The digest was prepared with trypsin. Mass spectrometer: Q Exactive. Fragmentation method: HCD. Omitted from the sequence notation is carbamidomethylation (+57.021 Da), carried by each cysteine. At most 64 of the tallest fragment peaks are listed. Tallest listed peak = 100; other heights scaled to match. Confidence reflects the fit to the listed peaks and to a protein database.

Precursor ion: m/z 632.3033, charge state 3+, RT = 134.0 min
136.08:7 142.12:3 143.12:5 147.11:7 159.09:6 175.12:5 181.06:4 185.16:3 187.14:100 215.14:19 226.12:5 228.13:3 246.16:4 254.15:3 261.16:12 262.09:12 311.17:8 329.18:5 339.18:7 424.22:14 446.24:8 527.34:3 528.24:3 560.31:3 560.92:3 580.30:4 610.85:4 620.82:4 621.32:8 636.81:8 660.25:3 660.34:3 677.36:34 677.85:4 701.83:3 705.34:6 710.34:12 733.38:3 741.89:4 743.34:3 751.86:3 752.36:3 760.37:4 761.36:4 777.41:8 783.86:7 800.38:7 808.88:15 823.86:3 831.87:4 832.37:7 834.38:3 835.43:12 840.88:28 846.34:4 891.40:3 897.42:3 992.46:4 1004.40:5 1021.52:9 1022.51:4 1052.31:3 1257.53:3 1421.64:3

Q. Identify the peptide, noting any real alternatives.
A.
1. TLNM(ox)FGGHWGTPGVYNK, confident, 99%

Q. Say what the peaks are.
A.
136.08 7 imm(Y)
142.12 3 ?
143.12 5 ?
147.11 7 y1
159.09 6 imm(W)
175.12 5 ?
181.06 4 ?
185.16 3 ?
187.14 100 a2
215.14 19 b2
226.12 5 ?
228.13 3 internal LN
246.16 4 ?
254.15 3 internal PGV
261.16 12 y2
262.09 12 internal NM(ox)
311.17 8 b3-H2O
329.18 5 b3
339.18 7 y6(2+)
424.22 14 y3
446.24 8 ?
527.34 3 ?
528.24 3 ?
560.31 3 ?
560.92 3 y15(3+)
580.30 4 y5
610.85 4 ?
620.82 4 ?
621.32 8 ?
636.81 8 y12(2+)
660.25 3 ?
660.34 3 y6-NH3
677.36 34 y6
677.85 4 ?
701.83 3 y13-NH3(2+)
705.34 6 ?
710.34 12 y13(2+)
733.38 3 ?
741.89 4 ?
743.34 3 ?
751.86 3 y14-CH4SO(2+)
752.36 3 y14-CH4SO(2+) iso1
760.37 4 ?
761.36 4 ?
777.41 8 ?
783.86 7 y14(2+)
800.38 7 ?
808.88 15 y15-CH4SO(2+)
823.86 3 ?
831.87 4 y15-H2O(2+)
832.37 7 y15-NH3(2+)
834.38 3 ?
835.43 12 y8
840.88 28 y15(2+)
846.34 4 ?
891.40 3 ?
897.42 3 ?
992.46 4 ?
1004.40 5 ?
1021.52 9 y9
1022.51 4 ?
1052.31 3 ?
1257.53 3 ?
1421.64 3 ?